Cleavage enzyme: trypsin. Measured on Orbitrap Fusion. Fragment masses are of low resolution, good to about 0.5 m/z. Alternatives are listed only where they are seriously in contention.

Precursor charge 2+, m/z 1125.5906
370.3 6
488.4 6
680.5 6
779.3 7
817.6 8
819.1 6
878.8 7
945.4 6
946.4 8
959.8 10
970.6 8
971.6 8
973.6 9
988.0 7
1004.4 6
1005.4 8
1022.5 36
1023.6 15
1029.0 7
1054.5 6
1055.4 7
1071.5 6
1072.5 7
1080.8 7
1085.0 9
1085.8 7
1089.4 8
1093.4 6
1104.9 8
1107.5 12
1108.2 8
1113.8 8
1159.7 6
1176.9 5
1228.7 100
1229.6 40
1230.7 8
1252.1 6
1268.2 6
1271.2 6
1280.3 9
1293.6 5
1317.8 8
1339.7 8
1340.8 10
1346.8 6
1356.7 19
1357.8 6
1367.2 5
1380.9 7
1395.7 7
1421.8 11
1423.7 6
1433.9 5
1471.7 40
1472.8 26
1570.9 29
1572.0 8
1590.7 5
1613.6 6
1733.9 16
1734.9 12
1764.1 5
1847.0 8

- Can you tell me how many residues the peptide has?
  Residue count: 19.

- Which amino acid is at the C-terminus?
  R (arginine).

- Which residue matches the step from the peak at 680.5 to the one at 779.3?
  The gap comes to 98.8. The residue that fits is valine (V), residue mass 99.1.

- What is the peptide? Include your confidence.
  - FQQIYVDQPSVQDTISILR | 0.99

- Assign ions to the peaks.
  488.4 [y4], 680.5 [b5], 779.3 [b6], 817.6 [y7], 945.4 [y8], 988.0 [y17++], 1004.4 [b8-H2O], 1005.4 [b8-NH3], 1022.5 [b8], 1023.6 [b8 isotope], 1228.7 [y11], 1229.6 [y11 isotope], 1339.7 [y12-NH3], 1356.7 [y12], 1357.8 [y12 isotope], 1433.9 [b12], 1471.7 [y13], 1472.8 [y13 isotope], 1570.9 [y14], 1572.0 [y14 isotope], 1733.9 [y15], 1734.9 [y15 isotope], 1847.0 [y16]

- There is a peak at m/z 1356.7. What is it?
  For m/z 1356.7, the assignment is y12: the last 12 residues (QPSVQDTISILR), charge 1+.

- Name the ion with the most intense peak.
  mz=1228.7; ion=y11; description=the last 11 residues (PSVQDTISILR), charge 1+

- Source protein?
  Clp R domain-containing protein (KP509_07G005700, A0A8T2UE36), residues 434 to 452.